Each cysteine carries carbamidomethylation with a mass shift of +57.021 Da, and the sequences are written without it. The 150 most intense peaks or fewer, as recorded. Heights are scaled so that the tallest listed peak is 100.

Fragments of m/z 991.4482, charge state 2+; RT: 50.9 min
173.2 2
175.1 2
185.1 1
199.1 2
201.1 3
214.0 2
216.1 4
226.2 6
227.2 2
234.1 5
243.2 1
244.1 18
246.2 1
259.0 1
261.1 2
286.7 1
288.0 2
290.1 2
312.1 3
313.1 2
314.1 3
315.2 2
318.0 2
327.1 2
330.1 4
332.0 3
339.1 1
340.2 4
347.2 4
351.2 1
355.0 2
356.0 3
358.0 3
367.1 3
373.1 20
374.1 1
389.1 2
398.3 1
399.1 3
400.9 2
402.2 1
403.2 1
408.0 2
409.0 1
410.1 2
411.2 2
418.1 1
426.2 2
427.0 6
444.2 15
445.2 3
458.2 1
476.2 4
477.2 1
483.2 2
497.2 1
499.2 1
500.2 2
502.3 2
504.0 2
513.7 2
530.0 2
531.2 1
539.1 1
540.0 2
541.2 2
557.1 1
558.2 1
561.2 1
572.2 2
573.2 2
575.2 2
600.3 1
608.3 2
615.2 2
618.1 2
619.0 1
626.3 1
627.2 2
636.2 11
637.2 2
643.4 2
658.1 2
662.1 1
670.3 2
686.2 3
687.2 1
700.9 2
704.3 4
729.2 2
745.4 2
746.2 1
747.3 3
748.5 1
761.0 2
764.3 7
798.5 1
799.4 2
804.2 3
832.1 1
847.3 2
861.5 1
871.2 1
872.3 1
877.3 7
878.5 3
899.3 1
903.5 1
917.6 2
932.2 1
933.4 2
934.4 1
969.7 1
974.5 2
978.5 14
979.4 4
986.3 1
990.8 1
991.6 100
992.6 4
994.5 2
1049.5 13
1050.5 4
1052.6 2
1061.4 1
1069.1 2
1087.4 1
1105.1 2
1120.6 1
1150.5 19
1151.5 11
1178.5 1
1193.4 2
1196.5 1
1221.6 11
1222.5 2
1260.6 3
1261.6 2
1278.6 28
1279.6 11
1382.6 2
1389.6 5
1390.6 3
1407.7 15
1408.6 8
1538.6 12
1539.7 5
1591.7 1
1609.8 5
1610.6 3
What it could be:
- NEEAMEGATATLQCELSK (prob. 99%)
Mods: only the fixed ones
Molecular formula: C79H132N22O33S2
Monoisotopic mass: 1980.8769 Da
Precursor mass error: +2.5 ppm
Bond coverage: 15 of 17
Residues whose order the peaks leave open: N1-E2, S17-K18
Fragment annotation: 234.1 (y2), 347.2 (y3), 476.2 (y4), 636.2 (y5), 764.3 (y6), 877.3 (y7), 978.5 (y8), 1049.5 (y9), 1150.5 (y10), 1221.6 (y11), 1278.6 (y12), 1407.7 (y13), 1538.6 (y14), 1609.8 (y15), 244.1 (b2), 373.1 (b3), 444.2 (b4), 575.2 (b5), 704.3 (b6), 933.4 (b9), 330.1 (y3-NH3), 458.2 (y4-H2O), 747.3 (y6-NH3), 1260.6 (y12-H2O), 1389.6 (y13-H2O), 1591.7 (y15-H2O), 226.2 (b2-H2O), 355.0 (b3-H2O), 356.0 (b3-NH3), 426.2 (b4-H2O), 427.0 (b4-NH3), 686.2 (b6-H2O), 1087.4 (b11-H2O), 804.2 (a8), 374.1 (b3 13C), 445.2 (b4 13C), 477.2 (y4 13C), 637.2 (y5 13C), 748.5 (y6-NH3 13C), 979.4 (y8 13C), 1050.5 (y9 13C), 1151.5 (y10 13C), 1222.5 (y11 13C), 1279.6 (y12 13C), 1408.6 (y13 13C), 1539.7 (y14 13C), 1610.6 (y15 13C)

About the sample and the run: The sample under study is from Homo sapiens. Digestion enzyme: trypsin. Mass spectrometer: Orbitrap Fusion Lumos. Fragmentation method: HCD. Fragments were measured at unit resolution, so match them within 0.5 m/z.